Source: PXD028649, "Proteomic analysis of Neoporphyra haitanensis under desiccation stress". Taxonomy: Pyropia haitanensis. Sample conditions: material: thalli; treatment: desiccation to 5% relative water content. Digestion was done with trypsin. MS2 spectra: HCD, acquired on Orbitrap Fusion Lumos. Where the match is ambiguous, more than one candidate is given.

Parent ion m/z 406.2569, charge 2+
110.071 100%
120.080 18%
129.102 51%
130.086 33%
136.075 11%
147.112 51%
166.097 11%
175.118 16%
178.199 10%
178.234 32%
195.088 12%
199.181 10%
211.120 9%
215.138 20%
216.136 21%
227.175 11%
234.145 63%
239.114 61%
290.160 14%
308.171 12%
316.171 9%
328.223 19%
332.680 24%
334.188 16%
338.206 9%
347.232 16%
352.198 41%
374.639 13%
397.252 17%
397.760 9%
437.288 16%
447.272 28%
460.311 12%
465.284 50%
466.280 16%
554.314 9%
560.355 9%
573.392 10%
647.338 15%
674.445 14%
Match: HTIIISK 99%
Modified residues: none
Molecular formula: C37H66N10O10
Calculated mass: 810.4963 Da
Mass error: +3.6 ppm
Explained intensity: 74%
From protein: Uncharacterized protein (I4F81_010996, A0ACC3CEI2)
Protein positions: 97-103
Observed mass: 810.499 Da
Matched peaks: immonium H 110.07 | y1-18 129.10 | y1-17 130.09 | y1 147.11 | internal II-28 199.18 | a2 211.12 | internal TI 215.14 | y2-18 216.14 | internal II 227.18 | y2 234.15 | b2 239.11 | internal TII 328.22 | b3-18 334.19 | y3 347.23 | b3 352.20 | p-18^2 397.25 | a4 437.29 | b4-18 447.27 | y4 460.31 | b4 465.28 | b5-18 560.36 | y5 573.39 | y6 674.45